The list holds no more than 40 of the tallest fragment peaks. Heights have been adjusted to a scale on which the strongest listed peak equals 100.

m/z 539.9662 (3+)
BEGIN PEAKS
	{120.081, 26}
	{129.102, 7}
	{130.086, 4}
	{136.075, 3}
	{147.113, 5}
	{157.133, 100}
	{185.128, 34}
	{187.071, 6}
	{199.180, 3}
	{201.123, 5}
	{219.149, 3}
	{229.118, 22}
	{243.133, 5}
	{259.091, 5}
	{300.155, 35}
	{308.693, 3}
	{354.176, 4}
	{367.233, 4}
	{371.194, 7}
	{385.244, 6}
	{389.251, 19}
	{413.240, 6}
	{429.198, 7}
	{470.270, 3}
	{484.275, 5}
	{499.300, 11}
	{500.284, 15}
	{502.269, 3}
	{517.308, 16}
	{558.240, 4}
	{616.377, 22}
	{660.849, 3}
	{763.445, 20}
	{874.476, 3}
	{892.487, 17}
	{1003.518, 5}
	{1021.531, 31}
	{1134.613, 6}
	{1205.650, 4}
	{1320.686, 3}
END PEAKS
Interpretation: AIIDAIEEFVQK(+114.04)K, 0.99
Modified residues: a diglycine remnant of ubiquitin on K12 | Bonds covered: 11 of 12 | Species: Mus musculus | Order not shown by the fragments: A1-I2
Ions assigned:
BEGIN PEAKS
	{120.081, 26} "imm F"
	{129.102, 7} "y1-H2O"
	{130.086, 4} "y1-NH3"
	{136.075, 3} "n/a"
	{147.113, 5} "y1"
	{157.133, 100} "a2"
	{185.128, 34} "b2"
	{187.071, 6} "int. DA"
	{199.180, 3} "n/a"
	{201.123, 5} "int. ID-CO"
	{219.149, 3} "n/a"
	{229.118, 22} "int. ID"
	{243.133, 5} "int. IE"
	{259.091, 5} "int. EE"
	{300.155, 35} "int. IDA"
	{308.693, 3} "y4++"
	{354.176, 4} "n/a"
	{367.233, 4} "n/a"
	{371.194, 7} "n/a"
	{385.244, 6} "a4"
	{389.251, 19} "y2"
	{413.240, 6} "b4"
	{429.198, 7} "int. DAIE"
	{470.270, 3} "int. VQK(+114.04)"
	{484.275, 5} "b5"
	{499.300, 11} "y3-H2O"
	{500.284, 15} "y3-NH3"
	{502.269, 3} "y7-H2O++"
	{517.308, 16} "y3"
	{558.240, 4} "n/a"
	{616.377, 22} "y4"
	{660.849, 3} "y10++"
	{763.445, 20} "y5"
	{874.476, 3} "y6-H2O"
	{892.487, 17} "y6"
	{1003.518, 5} "y7-H2O"
	{1021.531, 31} "y7"
	{1134.613, 6} "y8"
	{1205.650, 4} "y9"
	{1320.686, 3} "y10"
END PEAKS

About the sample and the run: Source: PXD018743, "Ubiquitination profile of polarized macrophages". The material is from Mus musculus. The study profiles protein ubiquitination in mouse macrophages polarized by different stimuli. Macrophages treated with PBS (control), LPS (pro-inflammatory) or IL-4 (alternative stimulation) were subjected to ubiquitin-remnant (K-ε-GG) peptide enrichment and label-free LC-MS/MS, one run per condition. Sample details: material: macrophages; treatment: lipopolysaccharide; extract: K-ε-GG ubiquitin remnant peptide enrichment. The proteins were cleaved with trypsin. Spectra were recorded on Q Exactive using HCD fragmentation.